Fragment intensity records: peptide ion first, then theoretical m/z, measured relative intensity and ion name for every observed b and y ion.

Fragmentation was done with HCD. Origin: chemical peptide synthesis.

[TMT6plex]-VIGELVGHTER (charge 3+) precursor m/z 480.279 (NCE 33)
(175.119,17.0) "y1"
(271.638,17.0) "y4++"
(300.148,20.0) "y5++"
(304.162,4.0) "y2"
(329.239,11.0) "b1"
(349.683,10.0) "y6++"
(405.209,20.0) "y3"
(406.225,4.0) "y7++"
(442.323,11.0) "b2"
(499.344,17.0) "b3"
(517.813,1.0) "b8++"
(542.268,16.0) "y4"
(599.290,79.0) "y5"
(628.387,100.0) "b4"
(698.358,25.0) "y6"
(741.471,56.0) "b5"
(811.442,3.0) "y7"
(840.539,7.0) "b6"
(897.561,8.0) "b7"
(997.506,1.0) "y9"

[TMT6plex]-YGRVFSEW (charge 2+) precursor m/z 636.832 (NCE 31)
(205.097,49.0) "y1"
(334.140,5.0) "y2"
(353.216,4.0) "b4++"
(393.234,12.0) "b1"
(421.172,4.0) "y3"
(426.750,12.0) "b5++"
(450.255,5.0) "b2"
(470.266,14.0) "b6++"
(534.787,100.0) "b7++"
(606.356,6.0) "b3"
(880.431,25.0) "y7"
(1068.568,17.0) "b7"

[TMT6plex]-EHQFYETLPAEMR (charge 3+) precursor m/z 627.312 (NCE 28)
(175.119,3.0) "y1"
(248.639,1.0) "b2++"
(302.150,18.0) "y5++"
(306.159,11.0) "y2"
(312.669,52.0) "b3++"
(358.692,2.0) "y6++"
(359.213,2.0) "b1"
(386.203,50.0) "b4++"
(435.202,1.0) "y3"
(467.735,21.0) "b5++"
(496.272,17.0) "b2"
(506.239,4.0) "y4"
(532.256,41.0) "b6++"
(582.780,33.0) "b7++"
(603.292,100.0) "y5"
(624.330,14.0) "b3"
(639.322,5.0) "b8++"
(716.376,13.0) "y6"
(771.399,12.0) "b4"
(817.424,26.0) "y7"
(934.462,2.0) "b5"
(946.466,18.0) "y8"
(1063.505,2.0) "b6"
(1109.530,13.0) "y9"
(1164.552,2.0) "b7"
(1256.598,3.0) "y10"
(1277.636,2.0) "b8"

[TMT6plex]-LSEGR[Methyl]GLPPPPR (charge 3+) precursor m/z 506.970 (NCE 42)
(175.119,22.0) "y1"
(233.642,9.0) "y4++"
(272.172,7.0) "y2"
(282.169,9.0) "y5++"
(343.254,74.0) "b1"
(367.221,8.0) "y7++"
(369.224,13.0) "y3"
(393.737,12.0) "b5++"
(422.248,14.0) "b6++"
(430.286,61.0) "b2"
(452.280,8.0) "y8++"
(466.277,25.0) "y4"
(478.790,100.0) "b7++"
(480.791,97.0) "y9++"
(527.316,9.0) "b8++"
(545.312,8.0) "y10++"
(559.329,88.0) "b3"
(563.330,35.0) "y5"
(575.843,8.0) "b9++"
(588.828,33.0) "y11++"
(616.350,41.0) "b4"
(624.369,4.0) "b10++"
(676.414,5.0) "y6"
(733.436,7.0) "y7"

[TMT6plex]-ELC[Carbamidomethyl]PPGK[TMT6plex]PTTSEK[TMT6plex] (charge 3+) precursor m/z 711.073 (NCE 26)
(359.213,21.0) "b1"
(376.276,11.0) "y1"
(446.253,5.0) "y6++"
(472.297,17.0) "b2"
(505.318,3.0) "y2"
(592.350,6.0) "y3"
(620.860,100.0) "b7++"
(624.882,5.0) "y7++"
(632.328,47.0) "b3"
(653.393,4.0) "y8++"
(693.398,6.0) "y4"
(701.919,11.0) "y9++"
(750.445,99.0) "y10++"
(770.434,6.0) "b10++"
(794.446,2.0) "y5"
(813.950,4.0) "b11++"
(830.461,22.0) "y11++"
(878.471,8.0) "b12++"
(883.455,2.0) "b6"
(887.003,23.0) "y12++"
(891.498,50.0) "y6"

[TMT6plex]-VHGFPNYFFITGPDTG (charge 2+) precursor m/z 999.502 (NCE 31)
(177.087,3.4) "y2"
(292.114,3.4) "y3"
(329.239,11.5) "b1"
(389.167,60.9) "y4"
(446.188,46.0) "y5"
(466.298,23.0) "b2"
(547.236,34.5) "y6"
(596.311,100.0) "b8++"
(660.320,9.2) "y7"
(669.845,50.6) "b9++"
(670.387,88.5) "b4"
(726.387,6.9) "b10++"
(767.440,2.3) "b5"
(776.911,2.3) "b11++"
(805.422,2.3) "b12++"
(807.388,2.3) "y8"
(881.483,16.1) "b6"
(1044.546,21.8) "b7"
(1191.615,31.0) "b8"
(1338.683,41.4) "b9"
(1451.767,27.6) "b10"
(1552.815,6.9) "b11"
(1609.836,6.9) "b12"

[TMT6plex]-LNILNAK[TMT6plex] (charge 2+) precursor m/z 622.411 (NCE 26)
(343.254,97.0) "b1"
(376.276,41.0) "y1"
(447.313,32.0) "y2"
(457.297,42.0) "b2"
(561.356,66.0) "y3"
(570.381,69.0) "b3"
(674.440,98.0) "y4"
(683.465,60.0) "b4"
(787.524,32.0) "y5"
(797.508,29.0) "b5"
(868.545,24.0) "b6"
(901.567,100.0) "y6"

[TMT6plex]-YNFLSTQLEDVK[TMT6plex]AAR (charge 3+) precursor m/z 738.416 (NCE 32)
(175.119,39.0) "y1"
(246.156,7.0) "y2"
(317.193,6.0) "y3"
(337.729,3.0) "y4++"
(387.263,100.0) "y5++"
(393.234,17.0) "b1"
(444.777,26.0) "y6++"
(507.276,18.0) "b2"
(509.298,5.0) "y7++"
(565.840,6.0) "y8++"
(629.869,4.0) "y9++"
(654.345,20.0) "b3"
(674.451,4.0) "y4"
(680.393,5.0) "y10++"
(723.909,10.0) "y11++"
(767.429,17.0) "b4"
(773.519,6.0) "y5"
(780.451,7.0) "y12++"
(853.986,3.0) "y13++"
(854.461,15.0) "b5"
(888.546,4.0) "y6"
(911.007,10.0) "y14++"
(949.027,2.0) "b12++"
(955.509,3.0) "b6"
(984.546,4.0) "b13++"
(1017.589,6.0) "y7"
(1020.064,9.0) "b14++"
(1083.567,5.0) "b7"
(1130.673,4.0) "y8"
(1440.721,3.0) "b10"

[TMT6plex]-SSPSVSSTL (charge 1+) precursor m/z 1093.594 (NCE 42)
(132.102,1.0) "y1"
(233.150,5.0) "y2"
(317.202,100.0) "b1"
(404.234,96.0) "b2"
(501.287,4.0) "b3"
(588.319,72.0) "b4"
(687.387,16.0) "b5"
(690.367,1.0) "y7"
(774.419,11.0) "b6"
(861.452,4.0) "b7"

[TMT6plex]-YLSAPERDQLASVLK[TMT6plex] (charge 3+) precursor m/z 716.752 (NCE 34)
(376.276,99.0) "y1"
(393.234,84.0) "b1"
(489.360,83.0) "y2"
(506.318,45.0) "b2"
(523.795,23.0) "b7++"
(581.309,86.0) "b8++"
(588.428,30.0) "y3"
(593.350,42.0) "b3"
(629.888,49.0) "y9++"
(645.338,25.0) "b9++"
(664.387,100.0) "b4"
(675.460,73.0) "y4"
(701.880,21.0) "b10++"
(737.399,25.0) "b11++"
(742.935,36.0) "y11++"
(746.497,70.0) "y5"
(778.454,16.0) "y12++"
(780.915,27.0) "b12++"
(821.970,60.0) "y13++"
(830.449,23.0) "b13++"
(859.581,16.0) "y6"
(878.512,62.0) "y14++"
(886.991,19.0) "b14++"
(890.482,23.0) "b6"
(1102.667,8.0) "y8"